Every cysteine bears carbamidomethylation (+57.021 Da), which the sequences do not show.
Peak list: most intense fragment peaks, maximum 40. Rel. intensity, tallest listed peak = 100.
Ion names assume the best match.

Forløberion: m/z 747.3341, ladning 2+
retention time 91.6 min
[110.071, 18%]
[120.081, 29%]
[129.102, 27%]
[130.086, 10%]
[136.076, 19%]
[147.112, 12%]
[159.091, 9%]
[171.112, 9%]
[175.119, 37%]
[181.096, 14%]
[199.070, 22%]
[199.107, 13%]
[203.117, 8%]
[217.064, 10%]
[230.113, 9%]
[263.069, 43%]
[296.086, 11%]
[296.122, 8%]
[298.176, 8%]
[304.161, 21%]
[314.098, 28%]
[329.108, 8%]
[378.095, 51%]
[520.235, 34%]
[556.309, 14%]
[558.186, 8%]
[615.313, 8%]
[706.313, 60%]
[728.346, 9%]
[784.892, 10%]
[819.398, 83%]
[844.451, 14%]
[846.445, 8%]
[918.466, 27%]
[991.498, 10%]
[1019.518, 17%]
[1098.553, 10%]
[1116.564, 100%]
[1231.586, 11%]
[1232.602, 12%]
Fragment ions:
y9: 1116.564
y6: 819.398
y5: 706.313
b3: 378.095
b2: 263.069
y1: 175.119
y4: 520.235
b3-CH4SO: 314.098
y7: 918.466
b2-CH4SO: 199.070
y2: 304.161
y8: 1019.518
internal PT-H2O: 181.096
internal PT: 199.107
y10: 1231.586
y9-H2O: 1098.553
imm. W: 159.091
internal PT-CO: 171.112
b5-H2O: 558.186
internal PTV: 298.176
Sequence: M[+15.9949]DDPTVLWSEER (secure, 99%)
Modified residues: oxidation on M1; Molecular formula: C63H96N16O24S; Calculated monoisotopic mass: 1492.6504 Da; Mass error: +2.2 ppm; Intensity explained: 70%; Bond coverage: 9 of 11; Protein match: ERF3 (MEDL_60514, A0A8S3URJ0); Location: 307-318; Species: Mytilus edulis; Precursor neutral mass: 1492.654 Da; Order not fixed by the main ion series: M1-D2, S9-E10

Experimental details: The sample was prepared from Mytilus edulis. Experimental condition: material: digestive gland mitochondria; extract: phosphoprotein enrichment; treatment: hypoxia-reoxygenation (10 min anoxia, 15 min reoxygenation). Enzyme used for proteolysis: trypsin. Data acquired on Q Exactive.